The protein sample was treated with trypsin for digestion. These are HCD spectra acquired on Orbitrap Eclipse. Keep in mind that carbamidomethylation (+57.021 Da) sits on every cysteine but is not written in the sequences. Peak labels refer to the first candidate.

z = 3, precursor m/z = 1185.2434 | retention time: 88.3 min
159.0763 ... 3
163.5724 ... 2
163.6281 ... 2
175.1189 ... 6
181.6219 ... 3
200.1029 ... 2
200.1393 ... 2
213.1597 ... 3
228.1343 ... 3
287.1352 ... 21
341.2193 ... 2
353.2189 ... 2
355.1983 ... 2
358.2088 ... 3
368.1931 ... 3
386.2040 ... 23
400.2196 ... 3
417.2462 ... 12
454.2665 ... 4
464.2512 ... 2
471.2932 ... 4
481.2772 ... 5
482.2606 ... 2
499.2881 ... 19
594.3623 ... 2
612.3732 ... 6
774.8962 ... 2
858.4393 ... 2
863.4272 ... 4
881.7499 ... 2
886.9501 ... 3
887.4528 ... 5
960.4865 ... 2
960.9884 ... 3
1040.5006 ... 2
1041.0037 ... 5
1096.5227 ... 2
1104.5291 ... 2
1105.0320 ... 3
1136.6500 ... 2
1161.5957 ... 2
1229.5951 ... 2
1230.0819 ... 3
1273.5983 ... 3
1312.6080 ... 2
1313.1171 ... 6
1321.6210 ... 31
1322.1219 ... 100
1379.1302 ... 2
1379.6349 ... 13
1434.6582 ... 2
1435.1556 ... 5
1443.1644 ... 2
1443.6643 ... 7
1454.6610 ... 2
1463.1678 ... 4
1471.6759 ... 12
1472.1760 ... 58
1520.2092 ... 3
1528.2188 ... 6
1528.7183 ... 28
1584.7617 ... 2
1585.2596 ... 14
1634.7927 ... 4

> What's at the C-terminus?
Arginine (R).

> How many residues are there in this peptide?
It has 33 residues.

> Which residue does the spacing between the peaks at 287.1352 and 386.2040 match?
The residue mass of valine (V) is 99.0684, which matches the gap of 99.0688.

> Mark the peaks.
175.1189 (y1); 417.2462 (y3); 863.4272 (y7); 1161.5957 (y10); 858.4393 (y16++); 886.9501 (y17++); 960.4865 (y18++); 1040.5006 (y19++); 1104.5291 (y20++); 1321.6210 (y24++); 1379.1302 (y25++); 1443.1644 (y26++); 1471.6759 (y27++); 1528.2188 (y28++); 1584.7617 (y29++); 159.0763 (b2); 287.1352 (b3); 386.2040 (b4); 499.2881 (b5); 612.3732 (b6); 400.2196 (y3-NH3); 1312.6080 (y24-H2O++); 1313.1171 (y24-NH3++); 1434.6582 (y26-NH3++); 1463.1678 (y27-NH3++); 368.1931 (b4-H2O); 481.2772 (b5-H2O); 482.2606 (b5-NH3); 594.3623 (b6-H2O); 358.2088 (a4); 471.2932 (a5); 341.2193 (internal-QVL); 887.4528 (y17++ isotope); 960.9884 (y18++ isotope); 1041.0037 (y19++ isotope); 1105.0320 (y20++ isotope); 1435.1556 (y26-NH3++ isotope)

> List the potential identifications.
- SAQVLIGQDPSSYQCFGPAGTVEAARPFSDLER, firm, 99%

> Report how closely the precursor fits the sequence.
Using the theoretical m/z of 1185.2387, one obtains an error of +3.9 ppm.